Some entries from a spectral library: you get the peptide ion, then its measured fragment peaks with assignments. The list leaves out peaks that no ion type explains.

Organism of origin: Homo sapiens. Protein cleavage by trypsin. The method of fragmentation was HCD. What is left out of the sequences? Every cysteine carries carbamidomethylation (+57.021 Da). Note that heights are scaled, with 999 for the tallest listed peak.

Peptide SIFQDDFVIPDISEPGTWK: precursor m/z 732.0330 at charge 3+
120.081 : 899 Imm-F | 129.103 : 223 y1-H2O | 147.113 : 297 y1 | 159.093 : 118 Imm-W | 173.129 : 327 a2 | 185.091 : 102 int. PD-CO
201.124 : 269 b2 | 213.087 : 764 int. PD | 263.102 : 94 int. DF | 276.133 : 159 int. FQ | 326.172 : 149 int. IPD | 333.195 : 115 y2
348.188 : 80 b3 | 378.130 : 143 int. DDF | 391.164 : 86 int. FQD | 477.198 : 94 int. DDFV | 506.190 : 285 int. FQDD | 542.245 : 96 int. PDISE
565.282 : 192 y10^2 | 565.783 : 207 y10^2+i | 588.318 : 999 y5 | 688.297 : 145 b6-H2O | 706.300 : 130 b6 | 717.358 : 188 y6
804.388 : 512 y7 | 835.366 : 146 b7-H2O | 853.374 : 187 b7 | 899.460 : 129 y8-H2O | 917.474 : 348 y8 | 935.428 : 138 b8-NH3
1032.494 : 418 y9 | 1129.554 : 886 y10
Estimated confidence: secure